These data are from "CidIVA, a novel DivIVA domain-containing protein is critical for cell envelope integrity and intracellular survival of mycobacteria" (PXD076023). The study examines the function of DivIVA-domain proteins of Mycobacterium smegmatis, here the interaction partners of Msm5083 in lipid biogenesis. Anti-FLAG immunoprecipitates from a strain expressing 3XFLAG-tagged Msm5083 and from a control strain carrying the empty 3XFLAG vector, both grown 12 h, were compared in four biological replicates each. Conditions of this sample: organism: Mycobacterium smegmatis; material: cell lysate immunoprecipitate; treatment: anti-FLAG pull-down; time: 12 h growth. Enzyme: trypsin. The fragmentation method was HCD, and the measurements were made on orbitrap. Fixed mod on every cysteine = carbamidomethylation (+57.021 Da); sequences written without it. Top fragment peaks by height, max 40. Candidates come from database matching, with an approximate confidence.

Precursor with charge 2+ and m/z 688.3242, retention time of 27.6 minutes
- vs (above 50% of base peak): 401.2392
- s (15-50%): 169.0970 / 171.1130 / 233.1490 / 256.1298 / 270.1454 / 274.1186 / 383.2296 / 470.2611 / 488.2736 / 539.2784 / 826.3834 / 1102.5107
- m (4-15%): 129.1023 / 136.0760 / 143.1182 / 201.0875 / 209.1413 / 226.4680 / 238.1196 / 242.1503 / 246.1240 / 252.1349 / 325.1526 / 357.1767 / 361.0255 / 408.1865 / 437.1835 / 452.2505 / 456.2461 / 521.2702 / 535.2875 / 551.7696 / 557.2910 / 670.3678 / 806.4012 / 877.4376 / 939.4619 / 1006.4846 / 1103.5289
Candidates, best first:
  SWYLDEHGVNR	strong, 90%
Modifications: none | Calculated mass: 1374.6317 Da | Explained intensity: 15% | Backbone bonds with an ion: 3 of 10 | Observed mass: 1374.634 Da
Matched peaks:
* 826.38 = y(7)
* 939.46 = y(8)
* 551.77 = y(9) 2+
* 274.12 = b(2)
* 437.18 = b(3)
* 246.12 = a(2)
* 136.08 = immonium Y